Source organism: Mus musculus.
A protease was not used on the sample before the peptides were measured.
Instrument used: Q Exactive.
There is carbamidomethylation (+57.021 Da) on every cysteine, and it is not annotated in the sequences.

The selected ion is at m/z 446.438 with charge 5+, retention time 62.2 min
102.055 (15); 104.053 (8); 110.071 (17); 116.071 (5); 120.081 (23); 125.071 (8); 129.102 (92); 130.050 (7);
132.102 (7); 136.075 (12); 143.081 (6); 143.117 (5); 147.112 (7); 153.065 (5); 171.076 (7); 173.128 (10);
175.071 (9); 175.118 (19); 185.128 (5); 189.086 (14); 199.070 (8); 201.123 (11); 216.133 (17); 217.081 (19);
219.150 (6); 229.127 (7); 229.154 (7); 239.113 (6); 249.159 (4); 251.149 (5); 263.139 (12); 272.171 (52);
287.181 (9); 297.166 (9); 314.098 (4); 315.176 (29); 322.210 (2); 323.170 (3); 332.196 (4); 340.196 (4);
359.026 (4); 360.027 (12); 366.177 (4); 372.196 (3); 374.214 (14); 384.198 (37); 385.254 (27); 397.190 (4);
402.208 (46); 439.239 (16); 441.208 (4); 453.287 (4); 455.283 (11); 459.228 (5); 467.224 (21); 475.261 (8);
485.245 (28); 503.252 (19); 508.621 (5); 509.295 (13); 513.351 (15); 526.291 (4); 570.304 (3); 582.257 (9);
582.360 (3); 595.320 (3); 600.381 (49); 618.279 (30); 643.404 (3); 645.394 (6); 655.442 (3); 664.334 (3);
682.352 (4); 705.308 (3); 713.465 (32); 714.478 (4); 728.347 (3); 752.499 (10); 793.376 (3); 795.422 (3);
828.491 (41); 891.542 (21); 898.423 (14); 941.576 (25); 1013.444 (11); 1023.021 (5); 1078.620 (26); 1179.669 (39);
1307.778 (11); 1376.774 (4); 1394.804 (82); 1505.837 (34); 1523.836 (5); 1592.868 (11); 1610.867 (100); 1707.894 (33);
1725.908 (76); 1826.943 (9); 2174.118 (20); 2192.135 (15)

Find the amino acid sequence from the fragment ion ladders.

Precursor record: m/z 446.438 | charge 5+ | neutral mass 2227.154 Da.

y series, read from the C-terminus, starting from water plus a proton (19.018):
y1 175.118: +156.100 = R
y2 272.171: +97.053 = P
y3 385.254: +113.083 = L/I
y4 513.351: +128.097 = K
y5 600.381: +87.030 = S
y6 713.465: +113.084 = L/I
y7 828.491: +115.026 = D
y8 941.576: +113.085 = L/I
y9 1078.620: +137.044 = H
y10 1179.669: +101.049 = T
y11 1307.778: +128.109 = K
y12 1394.804: +87.026 = S
y13 1523.836: +129.032 = E
y14 1610.867: +87.031 = S
y15 1725.908: +115.041 = D
y16 1826.943: +101.035 = T
From the final y ion to the full peptide (MH+): 401.22 = a gap that this step does not resolve

In the b series, reading runs from the N-terminus and begins at a proton (1.007):
b? 315.176: +314.169 = a gap that could be K + W
b? 402.208: +87.032 = S
b? 503.252: +101.044 = T
b? 618.279: +115.027 = D
b? 705.308: +87.029 = S

Combined: [314.169]STDSESKTHLDLSKLPR. These steps give only the mass of each gap. I and L are not distinguished.

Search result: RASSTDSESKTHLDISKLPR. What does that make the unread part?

314.169: RAS, 314.170 by calculation
Whole peptide: calculated 2227.156 Da, measured 2227.154.

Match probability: 0.99
What each peak is: 1610.867 = y14, 1394.804 = y12, 1725.908 = y15, 272.171 = y2, 600.381 = y5, 402.208 = b4, 828.491 = y7, 1179.669 = y10, 384.198 = b4-H2O, 1505.837 = y13-H2O, 1707.894 = y15-H2O, 713.465 = y6, 618.279 = b6, 315.176 = b3, 485.245 = b5-H2O, 385.254 = y3, 1078.620 = y9, 941.576 = y8, 467.224 = THLD internal, 217.081 = TD internal, 503.252 = b5, 175.118 = y1, 110.071 = Imm-H, 216.133 = SK internal, 513.351 = y4, 102.055 = Imm-E, 189.086 = ST internal, 374.214 = a4, 1592.868 = y14-H2O, 1307.778 = y11, 201.123 = IS internal, 173.128 = IS-CO internal, 175.071 = SS internal, 287.181 = a3, 1826.943 = y16, 297.166 = b3-H2O, 199.070 = TD-H2O internal, 475.261 = a5, 171.076 = ST-H2O internal, 239.113 = TH internal, 645.394 = y11-H2O^2, 1523.836 = y13, 508.621 = y13^3, 251.149 = HL internal, 366.177 = HLD internal, 705.308 = b7